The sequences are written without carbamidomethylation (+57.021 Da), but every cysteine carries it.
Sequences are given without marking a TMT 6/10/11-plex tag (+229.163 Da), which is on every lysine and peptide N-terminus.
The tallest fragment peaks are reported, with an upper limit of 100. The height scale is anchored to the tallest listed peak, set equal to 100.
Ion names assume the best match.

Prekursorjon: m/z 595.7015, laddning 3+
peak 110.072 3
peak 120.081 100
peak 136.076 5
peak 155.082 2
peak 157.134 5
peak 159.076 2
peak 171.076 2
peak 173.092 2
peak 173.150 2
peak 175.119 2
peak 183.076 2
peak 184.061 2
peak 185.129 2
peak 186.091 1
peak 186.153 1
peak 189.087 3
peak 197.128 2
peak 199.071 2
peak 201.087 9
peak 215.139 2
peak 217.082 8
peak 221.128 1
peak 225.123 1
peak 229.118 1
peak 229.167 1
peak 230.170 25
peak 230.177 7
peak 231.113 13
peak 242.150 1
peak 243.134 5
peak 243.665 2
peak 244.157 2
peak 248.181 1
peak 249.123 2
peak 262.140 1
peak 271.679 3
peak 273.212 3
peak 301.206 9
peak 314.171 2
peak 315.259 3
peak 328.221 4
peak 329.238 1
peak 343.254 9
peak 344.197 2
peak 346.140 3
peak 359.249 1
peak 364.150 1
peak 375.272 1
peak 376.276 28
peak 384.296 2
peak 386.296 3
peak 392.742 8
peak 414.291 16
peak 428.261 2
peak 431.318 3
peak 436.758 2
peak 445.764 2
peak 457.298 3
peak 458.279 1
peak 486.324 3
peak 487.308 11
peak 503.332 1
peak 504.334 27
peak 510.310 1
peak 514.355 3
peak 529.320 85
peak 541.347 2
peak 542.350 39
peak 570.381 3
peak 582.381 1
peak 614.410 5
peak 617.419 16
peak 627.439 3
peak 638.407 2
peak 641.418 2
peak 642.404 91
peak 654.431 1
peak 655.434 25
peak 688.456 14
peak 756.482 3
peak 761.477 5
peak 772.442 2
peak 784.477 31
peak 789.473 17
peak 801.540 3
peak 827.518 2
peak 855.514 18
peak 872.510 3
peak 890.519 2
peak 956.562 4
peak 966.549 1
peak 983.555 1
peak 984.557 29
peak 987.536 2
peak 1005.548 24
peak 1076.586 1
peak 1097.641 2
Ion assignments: 376.276 y(1) | 504.334 y(2) | 617.419 y(3) | 688.456 y(4) | 801.540 y(5) | 343.254 b(1) | 414.291 b(2) | 542.350 b(3) | 655.434 b(4) | 784.477 b(5) | 855.514 b(6) | 984.557 b(7) | 1097.641 b(8) | 359.249 y(1)-17 | 486.324 y(2)-18 | 487.308 y(2)-17 | 244.157 y(2)-17^2 | 638.407 b(4)-17 | 966.549 b(7)-18 | 315.259 a(1) | 386.296 a(2) | 514.355 a(3) | 627.439 a(4) | 756.482 a(5) | 827.518 a(6) | 956.562 a(7) | 314.171 internal-LEA | 230.170 intact tag
Top candidate: IAQLEAELALQK
ID confidence: 0.99
Modifications: only the fixed ones | Elemental formula: C75[13C]8H143N17[15N]2O23 | Mass error: +0.8 ppm | Bond coverage: 11 of 11 | From protein: Pre-mRNA-splicing regulator WTAP (WTAP, Q15007) | Location: 180-191 | Neutral mass: 1784.083 Da | Stretches of unproven order: none

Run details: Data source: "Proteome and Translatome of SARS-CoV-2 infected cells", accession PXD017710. The specimen is from Homo sapiens. Sample details: run type: fraction series; material: cells; fraction: 5. Protease: trypsin. Acquisition: HCD on Q Exactive HF.